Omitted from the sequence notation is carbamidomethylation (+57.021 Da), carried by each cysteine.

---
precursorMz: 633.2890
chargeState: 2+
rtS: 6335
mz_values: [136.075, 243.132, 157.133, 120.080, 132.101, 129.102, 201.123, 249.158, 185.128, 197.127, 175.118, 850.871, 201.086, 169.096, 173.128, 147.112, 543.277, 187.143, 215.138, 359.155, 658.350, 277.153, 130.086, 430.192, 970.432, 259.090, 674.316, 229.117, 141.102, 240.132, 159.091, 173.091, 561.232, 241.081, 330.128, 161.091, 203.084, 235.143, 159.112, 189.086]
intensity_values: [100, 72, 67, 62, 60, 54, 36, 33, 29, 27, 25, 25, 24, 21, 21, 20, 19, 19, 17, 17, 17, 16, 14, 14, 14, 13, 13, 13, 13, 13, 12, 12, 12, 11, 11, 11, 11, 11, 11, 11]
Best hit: AITDAAMMAEEL [75%]
Assignments:
132.10 y(1)
185.13 b(2)
543.28 b(6)
674.32 b(7)
243.13 y(2)-H2O
157.13 a(2)
330.13 int(AEE)
359.16 int(TDAA)

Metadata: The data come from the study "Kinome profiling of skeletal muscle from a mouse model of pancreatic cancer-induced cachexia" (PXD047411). Organism(s): Mus musculus. Conditions of this sample: strain: C57BL/6J; material: quadriceps muscle; extract: multiplexed kinase inhibitor bead enrichment. Digestion was done with trypsin. The instrument in this experiment was Q Exactive HF; ions were fragmented by HCD.